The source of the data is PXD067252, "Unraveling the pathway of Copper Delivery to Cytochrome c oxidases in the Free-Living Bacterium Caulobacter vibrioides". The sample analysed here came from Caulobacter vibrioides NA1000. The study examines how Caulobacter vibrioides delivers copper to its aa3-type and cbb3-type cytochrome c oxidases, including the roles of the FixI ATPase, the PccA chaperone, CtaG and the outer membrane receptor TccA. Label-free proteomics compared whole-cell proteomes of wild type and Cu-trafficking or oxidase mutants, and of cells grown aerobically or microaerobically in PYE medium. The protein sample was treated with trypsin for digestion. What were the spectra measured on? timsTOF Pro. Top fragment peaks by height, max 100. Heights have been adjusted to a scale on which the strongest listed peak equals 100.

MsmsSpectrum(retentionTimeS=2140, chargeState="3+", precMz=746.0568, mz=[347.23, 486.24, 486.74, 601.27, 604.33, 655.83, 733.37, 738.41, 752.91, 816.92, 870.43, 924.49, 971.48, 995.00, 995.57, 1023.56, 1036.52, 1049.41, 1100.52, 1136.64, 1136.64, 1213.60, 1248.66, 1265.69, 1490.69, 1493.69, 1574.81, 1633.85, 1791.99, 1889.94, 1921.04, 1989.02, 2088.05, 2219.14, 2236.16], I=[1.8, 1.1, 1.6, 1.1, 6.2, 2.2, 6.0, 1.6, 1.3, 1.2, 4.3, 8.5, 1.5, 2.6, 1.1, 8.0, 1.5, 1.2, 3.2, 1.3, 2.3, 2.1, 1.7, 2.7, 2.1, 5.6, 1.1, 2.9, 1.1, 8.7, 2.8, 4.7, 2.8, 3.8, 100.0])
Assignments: 347.23 y3 | 486.24 y9²⁺ | 601.27 b4 | 604.33 y6 | 733.37 y7 | 816.92 b13²⁺ | 870.43 y8 | 924.49 b7 | 971.48 y9 | 995.00 b17²⁺ | 995.57 a8 | 1023.56 b8 | 1036.52 b18-H2O²⁺ | 1100.52 y10 | 1136.64 b9 | 1213.60 y11 | 1248.66 b10-NH3 | 1265.69 b10 | 1791.99 y16 | 1889.94 b16 | 1921.04 y17 | 1989.02 b17 | 2236.16 precursor
What it could be:
  WEERPLLVIETHEGAEVTK (confident, 99%)
PTMs: none
Intensity explained: 86%
Protein match: Long-chain-fatty-acid--CoA ligase (CCNA_00192, A0A0H3C3Z8)
Protein positions: 473-491
Protein's organism: Caulobacter vibrioides
Residues the ladder does not order: W1-E2, P5-L7, G14-E16, T18-K19